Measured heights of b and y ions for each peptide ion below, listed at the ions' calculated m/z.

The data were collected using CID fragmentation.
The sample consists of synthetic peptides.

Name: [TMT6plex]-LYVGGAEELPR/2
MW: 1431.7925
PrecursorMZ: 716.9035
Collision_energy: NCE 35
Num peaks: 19
272.172 110 y2
343.254 509 b1
385.256 470 y3
386.203 70 y7 2+
506.318 679 b2
514.298 519 y4
605.386 450 b3
643.341 60 y5
662.407 170 b4
719.429 130 b5
771.400 150 y7
790.466 250 b6
828.421 849 y8
919.509 599 b7
927.489 629 y9
1048.551 859 b8
1090.553 999 y10
1161.635 400 b9
1258.688 50 b10

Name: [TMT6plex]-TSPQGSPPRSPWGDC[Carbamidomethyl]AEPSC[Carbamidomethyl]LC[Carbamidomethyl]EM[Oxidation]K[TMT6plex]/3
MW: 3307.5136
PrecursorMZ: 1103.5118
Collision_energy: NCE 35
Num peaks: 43
376.276 42 y1
418.250 42 b2
569.314 42 b9 2+
612.830 21 b10 2+
635.296 64 y8 2+
643.361 21 b4
652.354 21 y3
661.357 21 b11 2+
700.383 42 b5
754.396 21 b12 2+
782.907 21 b13 2+
787.415 106 b6
812.384 42 y4
840.421 999 b14 2+
872.864 21 y12 2+
884.468 42 b7
901.375 42 y13 2+
920.436 42 b15 2+
955.954 85 b16 2+
994.415 42 y14 2+
1020.476 574 b17 2+
1042.941 64 y15 2+
1069.002 106 b18 2+
1085.499 404 y6
1086.457 170 y16 2+
1112.518 21 b19 2+
1192.533 64 b20 2+
1213.034 21 y18 2+
1224.653 21 b10
1249.076 85 b21 2+
1261.560 106 y19 2+
1269.584 234 y8
1305.076 21 y20 2+
1329.091 21 b22 2+
1333.587 21 y21 2+
1393.612 128 b23 2+
1397.616 21 y22 2+
1398.626 42 y9
1446.143 106 y23 2+
1467.130 42 b24 2+
1489.659 106 y24 2+
1629.694 213 y11
1679.834 42 b14

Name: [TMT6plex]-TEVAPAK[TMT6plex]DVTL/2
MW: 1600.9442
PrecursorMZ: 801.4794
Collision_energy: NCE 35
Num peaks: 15
331.218 40 b1
460.260 210 b2
559.329 200 b3
578.361 60 b7 2+
630.366 260 b4
636.374 999 y10 2+
685.408 320 b9 2+
727.419 70 b5
735.932 280 b10 2+
804.503 10 y5
875.540 20 y6
972.593 360 y7
1043.630 180 y8
1142.698 100 y9
1271.741 50 y10

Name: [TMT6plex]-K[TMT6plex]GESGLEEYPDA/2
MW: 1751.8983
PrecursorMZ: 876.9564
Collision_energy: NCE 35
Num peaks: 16
302.135 70 y3
465.198 50 y4
515.818 50 b6 2+
580.340 250 b7 2+
587.428 20 b1
644.861 999 b8 2+
726.393 939 b9 2+
773.492 50 b3
774.919 70 b10 2+
832.433 949 b11 2+
860.524 10 b4
917.546 20 b5
1030.630 60 b6
1159.672 80 b7
1288.715 140 b8
1451.778 230 b9

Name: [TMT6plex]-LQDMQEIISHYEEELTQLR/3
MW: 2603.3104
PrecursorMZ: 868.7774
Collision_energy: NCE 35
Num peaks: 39
288.203 48 y2
315.700 95 y5 2+
343.254 190 b1
416.262 119 y3
444.743 24 y7 2+
471.313 119 b2
517.309 214 y4
586.340 738 b3
590.796 119 y9 2+
630.393 238 y5
659.325 500 y10 2+
702.841 523 y11 2+
712.874 452 b10 2+
717.380 380 b4
759.436 571 y6
794.406 785 b11 2+
815.925 523 y13 2+
845.439 619 b5
858.927 95 b12 2+
880.447 24 y14 2+
888.479 357 y7
923.448 404 b13 2+
944.476 95 y15 2+
974.481 785 b6
987.969 333 b14 2+
1009.996 523 y16 2+
1017.521 547 y8
1067.510 143 y17 2+
1087.566 666 b7
1095.035 143 b16 2+
1131.539 238 y18 2+
1159.065 119 b17 2+
1180.584 999 y9
1200.650 333 b8
1215.607 262 b18 2+
1287.682 285 b9
1317.643 309 y10
1404.675 404 y11
1517.759 119 y12

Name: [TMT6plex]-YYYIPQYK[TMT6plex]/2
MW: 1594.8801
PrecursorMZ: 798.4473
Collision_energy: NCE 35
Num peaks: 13
376.276 50 y1
393.234 90 b1
539.339 80 y2
556.297 150 b2
667.398 20 y3
719.360 440 b3
764.450 999 y4
832.444 619 b4
877.534 140 y5
1040.598 130 y6
1057.556 40 b6
1203.661 150 y7
1220.619 30 b7

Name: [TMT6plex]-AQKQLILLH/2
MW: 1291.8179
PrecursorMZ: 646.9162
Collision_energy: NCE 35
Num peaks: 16
269.161 130 y2
343.213 30 b4 2+
382.245 50 y3
399.755 40 b5 2+
456.297 270 b6 2+
495.329 30 y4
496.816 10 y8 2+
512.839 999 b7 2+
557.361 10 b3
569.381 519 b8 2+
608.413 70 y5
685.419 100 b4
798.503 70 b5
911.588 220 b6
1024.672 440 b7
1137.756 939 b8

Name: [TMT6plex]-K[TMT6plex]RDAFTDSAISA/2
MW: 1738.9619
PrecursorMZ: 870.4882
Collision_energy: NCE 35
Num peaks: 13
587.428 20 b1
589.358 30 b6 2+
646.872 999 b7 2+
690.388 100 b8 2+
725.906 380 b9 2+
743.529 20 b2
782.448 370 b10 2+
811.383 40 y8
825.964 170 b11 2+
858.556 110 b3
1153.548 10 y11
1292.736 10 b7
1450.805 10 b9